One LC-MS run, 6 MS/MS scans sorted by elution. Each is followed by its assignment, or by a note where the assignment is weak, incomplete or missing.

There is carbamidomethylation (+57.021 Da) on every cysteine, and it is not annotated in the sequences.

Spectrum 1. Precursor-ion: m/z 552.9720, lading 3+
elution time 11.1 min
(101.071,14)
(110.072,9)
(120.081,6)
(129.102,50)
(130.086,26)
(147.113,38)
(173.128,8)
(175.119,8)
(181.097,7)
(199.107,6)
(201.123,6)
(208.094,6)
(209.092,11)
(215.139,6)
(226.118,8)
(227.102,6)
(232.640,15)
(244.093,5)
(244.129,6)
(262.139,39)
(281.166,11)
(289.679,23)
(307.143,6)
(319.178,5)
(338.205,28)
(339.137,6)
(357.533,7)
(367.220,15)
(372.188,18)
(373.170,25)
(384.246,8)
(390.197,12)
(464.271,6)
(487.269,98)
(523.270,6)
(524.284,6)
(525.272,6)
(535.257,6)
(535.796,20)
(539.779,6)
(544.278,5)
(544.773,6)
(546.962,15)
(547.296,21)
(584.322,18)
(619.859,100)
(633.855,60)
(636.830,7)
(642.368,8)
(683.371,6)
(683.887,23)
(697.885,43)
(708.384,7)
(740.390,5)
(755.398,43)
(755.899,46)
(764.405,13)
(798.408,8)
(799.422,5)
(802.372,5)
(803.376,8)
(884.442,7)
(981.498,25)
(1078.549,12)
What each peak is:
147.113 → y1
262.139 → y2
390.197 → y3
683.371 → y6
740.390 → y7
884.442 → y9
981.498 → y10
1078.549 → y11
539.779 → y11++
636.830 → y13++
384.246 → b3
289.679 → b5++
338.205 → b6++
487.269 → b10++
535.796 → b11++
584.322 → b12++
633.855 → b13++
697.885 → b14++
755.398 → b15++
129.102 → y1-H2O
130.086 → y1-NH3
244.129 → y2-H2O
372.188 → y3-H2O
373.170 → y3-NH3
367.220 → b3-NH3
464.271 → b4-NH3
232.640 → b4-NH3++
281.166 → b5-NH3++
546.962 → p-NH3+++
244.093 → internal QD
101.071 → immonium Q
547.296 → p-NH3+++ isotope
755.899 → b15++ isotope
Candidate sequences:
1) RRAPPPPGSGPPVQDK selected as M+1 [99%]
Modified residues: none
Monoisotopic mass: 1654.8903 Da
From protein: Protein cordon-bleu (COBL, O75128)
Location: 300-315
Species: Homo sapiens
Observed mass: 1655.894 Da (M+1 peak)

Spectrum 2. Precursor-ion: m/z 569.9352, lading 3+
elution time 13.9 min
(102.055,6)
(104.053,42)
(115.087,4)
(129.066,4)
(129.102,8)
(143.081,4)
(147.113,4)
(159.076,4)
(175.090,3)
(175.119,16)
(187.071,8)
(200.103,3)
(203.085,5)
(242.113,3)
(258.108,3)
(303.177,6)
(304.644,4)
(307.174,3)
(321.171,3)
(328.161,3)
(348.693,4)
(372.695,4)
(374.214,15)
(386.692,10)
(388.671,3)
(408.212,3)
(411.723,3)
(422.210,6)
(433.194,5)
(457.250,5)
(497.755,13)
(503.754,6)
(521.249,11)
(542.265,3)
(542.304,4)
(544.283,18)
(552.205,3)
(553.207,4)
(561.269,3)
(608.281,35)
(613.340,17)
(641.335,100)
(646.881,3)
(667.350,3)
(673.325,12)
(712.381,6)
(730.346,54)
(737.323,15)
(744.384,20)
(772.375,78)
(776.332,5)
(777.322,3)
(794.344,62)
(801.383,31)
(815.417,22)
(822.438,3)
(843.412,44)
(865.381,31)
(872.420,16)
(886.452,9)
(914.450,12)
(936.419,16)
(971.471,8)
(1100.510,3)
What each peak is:
175.119 → y1
303.177 → y2
374.214 → y3
521.249 → y4
608.281 → y5
304.644 → y5++
737.323 → y6
794.344 → y7
865.381 → y8
433.194 → y8++
936.419 → y9
641.335 → b7
321.171 → b7++
772.375 → b8
386.692 → b8++
843.412 → b9
422.210 → b9++
914.450 → b10
971.471 → b11
1100.510 → b12
457.250 → y4-CH4SO
544.283 → y5-CH4SO
673.325 → y6-CH4SO
730.346 → y7-CH4SO
776.332 → y7-H2O
777.322 → y7-NH3
388.671 → y7-H2O++
801.383 → y8-CH4SO
872.420 → y9-CH4SO
613.340 → a7
744.384 → a8
815.417 → a9
886.452 → a10
115.087 → internal AA-CO
129.066 → internal GA
143.081 → internal AA
159.076 → internal EG-CO
175.090 → internal AM-CO
187.071 → internal EG
200.103 → internal AQ
203.085 → internal AM
258.108 → internal AGE
102.055 → immonium E
104.053 → immonium M
Candidate sequences:
1) VREGGAAMAAGESM(+15.99)AQR [99%]
Modified residues: oxidation on M14
Monoisotopic mass: 1706.7828 Da
From protein: Oligoribonuclease, mitochondrial (REXO2, Q9Y3B8)
Location: 26-42
Species: Homo sapiens
Observed mass: 1706.784 Da
Cleavage: one end was not made by the enzyme

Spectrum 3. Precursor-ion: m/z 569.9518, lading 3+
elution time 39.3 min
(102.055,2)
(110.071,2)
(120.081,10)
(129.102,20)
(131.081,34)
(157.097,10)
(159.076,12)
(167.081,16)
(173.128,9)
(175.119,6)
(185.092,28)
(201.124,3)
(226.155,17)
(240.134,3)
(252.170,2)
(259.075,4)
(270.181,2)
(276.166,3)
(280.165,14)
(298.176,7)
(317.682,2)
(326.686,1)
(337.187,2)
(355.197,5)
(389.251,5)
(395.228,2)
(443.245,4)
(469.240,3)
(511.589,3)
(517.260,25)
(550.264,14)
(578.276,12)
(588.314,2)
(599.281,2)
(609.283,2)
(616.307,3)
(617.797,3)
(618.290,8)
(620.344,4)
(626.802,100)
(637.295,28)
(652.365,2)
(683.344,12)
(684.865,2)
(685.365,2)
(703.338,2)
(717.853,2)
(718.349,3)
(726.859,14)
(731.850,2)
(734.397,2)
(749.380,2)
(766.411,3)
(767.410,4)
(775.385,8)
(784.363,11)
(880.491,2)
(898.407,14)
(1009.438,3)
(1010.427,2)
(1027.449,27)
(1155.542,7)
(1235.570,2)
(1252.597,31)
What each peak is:
175.119 → y1
276.166 → y2
389.251 → y3
898.407 → y7
1027.449 → y8
1155.542 → y9
578.276 → y9++
1252.597 → y10
626.802 → y10++
683.344 → y11++
726.859 → y12++
775.385 → y13++
517.260 → y13+++
159.076 → b2
1009.438 → y8-H2O
1010.427 → y8-NH3
1235.570 → y10-NH3
617.797 → y10-H2O++
618.290 → y10-NH3++
717.853 → y12-H2O++
718.349 → y12-NH3++
131.081 → a2
157.097 → internal PS-CO
167.081 → internal PS-H2O
173.128 → internal SI-CO
185.092 → internal PS
201.124 → internal SI
226.155 → internal PK
280.165 → internal PSI-H2O
298.176 → internal PSI
337.187 → internal PKE-H2O
355.197 → internal PKE
395.228 → internal PSIP
652.365 → internal PSIPKE
102.055 → immonium E
120.081 → immonium F
Candidate sequences:
1) SAPSIPKEN(+0.98)FSCLTR [45%]
Observed mass: 1706.834 Da

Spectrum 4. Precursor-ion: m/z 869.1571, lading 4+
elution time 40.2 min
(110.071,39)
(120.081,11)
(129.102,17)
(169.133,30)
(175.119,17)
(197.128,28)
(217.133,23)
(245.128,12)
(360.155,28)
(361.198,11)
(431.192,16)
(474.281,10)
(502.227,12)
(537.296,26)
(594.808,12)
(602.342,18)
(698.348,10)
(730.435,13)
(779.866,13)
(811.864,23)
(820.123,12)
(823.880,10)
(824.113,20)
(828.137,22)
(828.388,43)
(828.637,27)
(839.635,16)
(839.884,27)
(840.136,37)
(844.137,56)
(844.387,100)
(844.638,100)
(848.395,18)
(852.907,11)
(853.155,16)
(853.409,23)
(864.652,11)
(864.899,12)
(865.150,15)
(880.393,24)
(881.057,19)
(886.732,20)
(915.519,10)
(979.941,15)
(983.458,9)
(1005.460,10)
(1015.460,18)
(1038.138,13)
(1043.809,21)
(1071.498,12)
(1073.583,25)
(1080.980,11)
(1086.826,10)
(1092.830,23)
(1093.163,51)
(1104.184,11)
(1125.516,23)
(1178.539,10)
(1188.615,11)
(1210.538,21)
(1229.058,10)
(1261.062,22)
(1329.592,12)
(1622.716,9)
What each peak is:
175.119 → y1
361.198 → y2
474.281 → y3
602.342 → y4
730.435 → y5
915.519 → y7
1073.583 → y9
537.296 → y9++
1188.615 → y10
594.808 → y10++
1622.716 → y14
811.864 → y14++
880.393 → y15++
979.941 → y17++
1015.460 → y18++
1080.980 → y19++
1210.538 → y22++
1261.062 → y23++
1329.592 → y24++
886.732 → y24+++
1005.460 → y28+++
1043.809 → y29+++
1092.830 → y30+++
844.137 → y31++++
197.128 → b2
1038.138 → b30+++
779.866 → y14-CH4SO++
848.395 → y15-CH4SO++
983.458 → y18-CH4SO++
1178.539 → y22-CH4SO++
1229.058 → y23-CH4SO++
169.133 → a2
852.907 → p-CH4SO++++
864.652 → p-NH3++++
360.155 → internal PFD
431.192 → internal PFDA
502.227 → internal PFDAA
110.071 → immonium H
120.081 → immonium F
844.387 → y31++++ isotope
844.638 → y31++++ 2nd isotope
853.155 → p-CH4SO++++ isotope
853.409 → p-CH4SO++++ 2nd isotope
864.899 → p-NH3++++ isotope
865.150 → p-NH3++++ 2nd isotope
1093.163 → y30+++ isotope
Candidate sequences:
1) VPFDAATLHTSTAMAAQHGM(+15.99)DDDGTGQKQIWR selected as M+1 [99%]
Modified residues: oxidation on M20
Monoisotopic mass: 3471.5936 Da
From protein: Gelsolin (GSN, P06396)
Location: 420-451
Species: Homo sapiens
Observed mass: 3472.599 Da (M+1 peak)

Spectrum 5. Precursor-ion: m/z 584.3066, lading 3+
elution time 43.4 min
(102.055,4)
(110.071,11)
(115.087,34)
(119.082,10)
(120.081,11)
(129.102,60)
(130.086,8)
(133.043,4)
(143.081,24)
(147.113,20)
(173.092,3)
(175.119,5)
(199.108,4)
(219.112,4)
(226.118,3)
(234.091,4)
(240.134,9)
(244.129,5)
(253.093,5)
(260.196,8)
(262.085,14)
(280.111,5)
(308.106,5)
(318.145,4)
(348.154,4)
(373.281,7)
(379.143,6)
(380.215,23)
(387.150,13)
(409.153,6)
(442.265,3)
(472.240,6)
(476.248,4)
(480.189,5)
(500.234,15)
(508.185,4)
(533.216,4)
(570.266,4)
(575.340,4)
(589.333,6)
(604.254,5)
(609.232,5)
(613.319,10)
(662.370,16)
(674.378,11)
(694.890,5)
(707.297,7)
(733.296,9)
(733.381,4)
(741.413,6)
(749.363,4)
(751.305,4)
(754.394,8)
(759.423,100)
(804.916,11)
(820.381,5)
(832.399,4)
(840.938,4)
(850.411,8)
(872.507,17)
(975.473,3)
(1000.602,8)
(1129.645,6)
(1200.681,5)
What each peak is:
147.113 → y1
260.196 → y2
373.281 → y3
575.340 → y5
662.370 → y6
759.423 → y7
380.215 → y7++
872.507 → y8
1000.602 → y9
1129.645 → y10
1200.681 → y11
674.378 → y12++
754.394 → y13++
804.916 → y14++
143.081 → b2
244.129 → b3
751.305 → b7
129.102 → y1-H2O
130.086 → y1-NH3
741.413 → y7-H2O
226.118 → b3-H2O
533.216 → b5-H2O
604.254 → b6-H2O
733.296 → b7-H2O
115.087 → a2
173.092 → internal AT
219.112 → internal FA
234.091 → internal TC-CO
262.085 → internal TC
280.111 → internal CF-CO
308.106 → internal CF
348.154 → internal FAE
379.143 → internal CFA
387.150 → internal PSSN(+0.98)
409.153 → internal TCF
442.265 → internal AEKL
476.248 → internal FAEK
480.189 → internal ATCF
500.234 → internal PSSN(+0.98)L
508.185 → internal CFAE
613.319 → internal PSSN(+0.98)LL
102.055 → immonium E
120.081 → immonium F
133.043 → immonium C(cam)
Candidate sequences:
1) AATCFAEKLPSSN(+0.98)LLK [98%]
Modified residues: deamidation on N13
Monoisotopic mass: 1749.8971 Da
From protein: Starch-binding domain-containing protein 1 (STBD1, O95210)
Location: 165-180
Species: Homo sapiens
Observed mass: 1749.898 Da

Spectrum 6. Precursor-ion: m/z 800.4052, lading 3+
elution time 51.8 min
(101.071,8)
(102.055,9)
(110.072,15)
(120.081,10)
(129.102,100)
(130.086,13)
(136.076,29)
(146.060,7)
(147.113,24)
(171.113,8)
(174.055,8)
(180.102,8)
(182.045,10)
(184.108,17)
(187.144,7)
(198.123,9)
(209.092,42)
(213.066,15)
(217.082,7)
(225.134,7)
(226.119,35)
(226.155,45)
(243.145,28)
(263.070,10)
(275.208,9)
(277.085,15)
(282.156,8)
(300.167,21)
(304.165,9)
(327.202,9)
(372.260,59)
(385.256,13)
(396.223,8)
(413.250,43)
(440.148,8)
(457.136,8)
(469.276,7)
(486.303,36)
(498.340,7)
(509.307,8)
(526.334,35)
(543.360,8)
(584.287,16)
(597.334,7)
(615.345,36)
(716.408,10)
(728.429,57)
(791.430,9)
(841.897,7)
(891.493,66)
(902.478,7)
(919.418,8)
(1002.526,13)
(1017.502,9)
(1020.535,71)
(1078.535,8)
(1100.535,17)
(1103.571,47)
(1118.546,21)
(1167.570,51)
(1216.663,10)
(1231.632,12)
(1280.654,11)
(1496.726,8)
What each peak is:
147.113 → y1
275.208 → y2
372.260 → y3
486.303 → y4
615.345 → y5
728.429 → y6
891.493 → y7
1020.535 → y8
1167.570 → y9
584.287 → y9++
1280.654 → y10
243.145 → b2
300.167 → b3
413.250 → b4
129.102 → y1-H2O
130.086 → y1-NH3
469.276 → y4-NH3
597.334 → y5-H2O
1002.526 → y8-H2O
1103.571 → y9-CH4SO
1216.663 → y10-CH4SO
225.134 → b2-H2O
226.119 → b2-NH3
282.156 → b3-H2O
396.223 → b4-NH3
198.123 → b4-H2O++
385.256 → a4
171.113 → internal GI
226.155 → internal PK
277.085 → internal M(+15.99)E
440.148 → internal M(+15.99)EY
102.055 → immonium E
136.076 → immonium Y
Candidate sequences:
1) NKGITWGEETLM(+15.99)EYLENPKK selected as M+3 [99%]
Modified residues: oxidation on M12
Monoisotopic mass: 2395.1730 Da
From protein: Cytochrome c (CYCS, P62894)
Location: 55-74
Species: Bos taurus
Observed mass: 2398.194 Da (M+3 peak)

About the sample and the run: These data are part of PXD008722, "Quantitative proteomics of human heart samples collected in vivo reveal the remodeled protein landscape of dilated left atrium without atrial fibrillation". Material from Homo sapiens was analysed. Conditions of this sample: material: right atrium biopsy; clinical group: mitral valve regurgitation; fraction: 11. Enzyme: trypsin. Tandem mass spectra were obtained on Q Exactive by means of HCD fragmentation.